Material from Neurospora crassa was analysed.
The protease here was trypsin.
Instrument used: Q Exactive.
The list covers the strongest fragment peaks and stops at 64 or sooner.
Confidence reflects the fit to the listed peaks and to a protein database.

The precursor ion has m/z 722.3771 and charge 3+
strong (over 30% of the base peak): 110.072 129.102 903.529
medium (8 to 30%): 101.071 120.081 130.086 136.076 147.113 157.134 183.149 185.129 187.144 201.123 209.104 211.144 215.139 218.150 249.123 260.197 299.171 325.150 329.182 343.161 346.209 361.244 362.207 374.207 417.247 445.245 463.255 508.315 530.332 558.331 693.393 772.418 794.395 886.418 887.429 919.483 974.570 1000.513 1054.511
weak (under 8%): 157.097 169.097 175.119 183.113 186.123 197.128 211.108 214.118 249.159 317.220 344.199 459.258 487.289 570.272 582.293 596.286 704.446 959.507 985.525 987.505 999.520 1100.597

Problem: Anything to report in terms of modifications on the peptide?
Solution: The answer is no.

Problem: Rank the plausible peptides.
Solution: LANWHATPYHAPLYLAQAK
Match confidence: 0.99
Competing matches: nothing close

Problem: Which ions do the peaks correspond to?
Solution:
147.113: y1
218.150: y2
346.209: y3
417.247: y4
530.332: y5
693.393: y6
903.529: y8
974.570: y9
772.418: y14^2
185.129: b2
299.171: b3
794.395: b7
1054.511: b9
596.286: b10^2
129.102: y1-H2O
130.086: y1-NH3
201.123: y2-NH3
329.182: y3-NH3
157.134: a2
169.097: internal AP
183.149: internal PL-CO
209.104: internal HA
211.144: internal PL
374.207: internal PLY
445.245: internal APLY
487.289: internal PLYL
558.331: internal PLYLA
101.071: immonium Q
110.072: immonium H
136.076: immonium Y

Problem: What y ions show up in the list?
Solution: y1, y2, y3, y4, y5, y6, y8, y9 and y14.

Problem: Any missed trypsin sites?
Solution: It has none.

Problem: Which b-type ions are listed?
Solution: b2, b3, b7, b9 and b10.